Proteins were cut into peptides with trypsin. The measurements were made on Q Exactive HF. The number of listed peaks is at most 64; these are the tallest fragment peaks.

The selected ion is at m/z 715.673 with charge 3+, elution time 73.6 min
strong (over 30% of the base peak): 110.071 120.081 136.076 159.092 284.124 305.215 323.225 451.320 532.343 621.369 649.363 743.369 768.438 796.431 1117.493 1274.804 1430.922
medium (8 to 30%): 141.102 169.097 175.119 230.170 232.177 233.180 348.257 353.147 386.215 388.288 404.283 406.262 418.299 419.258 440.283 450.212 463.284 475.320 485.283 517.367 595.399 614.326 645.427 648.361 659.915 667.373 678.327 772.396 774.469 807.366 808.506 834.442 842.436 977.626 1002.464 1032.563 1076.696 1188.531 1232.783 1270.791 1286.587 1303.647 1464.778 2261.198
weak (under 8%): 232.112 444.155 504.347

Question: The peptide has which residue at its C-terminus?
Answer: R, arginine.

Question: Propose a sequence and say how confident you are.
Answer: (tmtpro)-TGWFPADC(cam)VEEVQM(ox)R, very high

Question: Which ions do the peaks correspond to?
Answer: 120.081 -> Imm-F, 159.092 -> Imm-W, 175.119 -> y1, 284.124 -> int. PAD, 305.215 -> whole tag, 386.215 -> y3-CH4SO, 406.262 -> b1, 444.155 -> int. PADC(cam), 450.212 -> y3, 463.284 -> b2, 485.283 -> y4-CH4SO, 614.326 -> y5-CH4SO, 621.369 -> a3, 649.363 -> b3, 678.327 -> y5, 743.369 -> y6-CH4SO, 768.438 -> a4, 796.431 -> b4, 807.366 -> y6, 842.436 -> y7-CH4SO, 1002.464 -> y8-CH4SO, 1117.493 -> y9-CH4SO, 1188.531 -> y10-CH4SO